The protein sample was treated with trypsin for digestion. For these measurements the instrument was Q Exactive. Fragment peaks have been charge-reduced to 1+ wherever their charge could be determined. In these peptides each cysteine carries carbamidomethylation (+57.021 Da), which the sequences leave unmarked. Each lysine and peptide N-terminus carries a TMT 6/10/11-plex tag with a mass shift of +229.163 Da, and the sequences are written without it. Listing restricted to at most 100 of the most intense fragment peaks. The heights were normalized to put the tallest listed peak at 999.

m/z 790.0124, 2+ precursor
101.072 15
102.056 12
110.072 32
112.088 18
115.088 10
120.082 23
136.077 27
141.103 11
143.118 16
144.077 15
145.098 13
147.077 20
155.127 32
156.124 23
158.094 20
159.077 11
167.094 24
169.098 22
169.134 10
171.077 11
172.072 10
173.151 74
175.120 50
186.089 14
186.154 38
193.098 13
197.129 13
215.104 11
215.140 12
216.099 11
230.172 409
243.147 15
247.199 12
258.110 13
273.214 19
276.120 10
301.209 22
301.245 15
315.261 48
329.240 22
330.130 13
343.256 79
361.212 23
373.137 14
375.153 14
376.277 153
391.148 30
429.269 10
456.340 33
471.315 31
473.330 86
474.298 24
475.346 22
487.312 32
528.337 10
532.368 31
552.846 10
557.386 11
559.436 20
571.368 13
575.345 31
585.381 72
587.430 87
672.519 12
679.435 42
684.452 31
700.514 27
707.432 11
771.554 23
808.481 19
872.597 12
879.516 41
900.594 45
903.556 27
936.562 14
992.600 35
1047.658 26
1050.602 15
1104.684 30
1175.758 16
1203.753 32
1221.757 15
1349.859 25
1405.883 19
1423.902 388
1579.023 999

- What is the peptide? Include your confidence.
  KIAEFGVK
Est. probability: 99%

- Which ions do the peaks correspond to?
  376.277,y1
475.346,y2
532.368,y3
679.435,y4
808.481,y5
879.516,y6
992.600,y7
587.430,b1
700.514,b2
771.554,b3
900.594,b4
1047.658,b5
1104.684,b6
552.846,b6^2
1203.753,b7
559.436,a1
672.519,a2
872.597,a4
1175.758,a7
1579.023,parent
102.056,immonium E
120.082,immonium F
230.172,cleaved tag

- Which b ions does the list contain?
  b1, b2, b3, b4, b5, b6 and b7.

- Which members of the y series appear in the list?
  y1, y2, y3, y4, y5, y6 and y7.

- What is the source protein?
  Dihydrolipoyllysine-residue succinyltransferase component of 2-oxoglutarate dehydrogenase complex (sucB, P52993), residues 309 to 316.